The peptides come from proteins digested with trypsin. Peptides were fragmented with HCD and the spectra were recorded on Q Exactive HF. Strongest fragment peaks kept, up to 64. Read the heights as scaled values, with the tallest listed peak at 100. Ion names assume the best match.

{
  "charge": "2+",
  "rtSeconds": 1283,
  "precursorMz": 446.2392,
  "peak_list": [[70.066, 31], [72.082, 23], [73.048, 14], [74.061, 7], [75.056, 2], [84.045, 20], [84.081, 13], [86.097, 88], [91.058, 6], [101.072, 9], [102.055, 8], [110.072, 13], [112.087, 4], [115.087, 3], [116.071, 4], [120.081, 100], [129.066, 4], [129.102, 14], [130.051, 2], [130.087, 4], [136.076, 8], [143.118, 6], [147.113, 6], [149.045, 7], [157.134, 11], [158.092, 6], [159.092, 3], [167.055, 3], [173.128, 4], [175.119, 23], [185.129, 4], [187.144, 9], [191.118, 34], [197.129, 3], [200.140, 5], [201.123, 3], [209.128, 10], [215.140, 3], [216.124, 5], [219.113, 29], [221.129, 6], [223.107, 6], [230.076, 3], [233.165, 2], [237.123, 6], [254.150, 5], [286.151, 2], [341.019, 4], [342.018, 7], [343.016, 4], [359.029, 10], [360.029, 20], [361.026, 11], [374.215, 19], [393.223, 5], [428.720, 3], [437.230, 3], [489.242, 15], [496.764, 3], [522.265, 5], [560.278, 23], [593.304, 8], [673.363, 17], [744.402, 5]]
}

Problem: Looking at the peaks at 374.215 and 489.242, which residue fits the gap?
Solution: The difference is 115.027, which corresponds to aspartate (D), residue mass 115.027.

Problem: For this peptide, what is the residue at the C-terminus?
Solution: R (arginine).

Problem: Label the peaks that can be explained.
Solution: 175.119 y1 +R, 374.215 y3 +AQ, 489.242 y4 +D, 560.278 y5 +A, 673.363 y6 +L, 744.402 y7 +A, 219.113 b2 +FA, 158.092 y1-NH3, 286.151 y2-NH3, 191.118 a2, 437.230 parent-H2O^2, 157.134 int AL-CO, 185.129 int AL, 84.045 Imm-Q-NH3, 86.097 Imm-L/I, 101.072 Imm-Q, 112.087 Imm-R-NH3, 120.081 Imm-F

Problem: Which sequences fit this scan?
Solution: FALADAQR
Probability correct: 0.99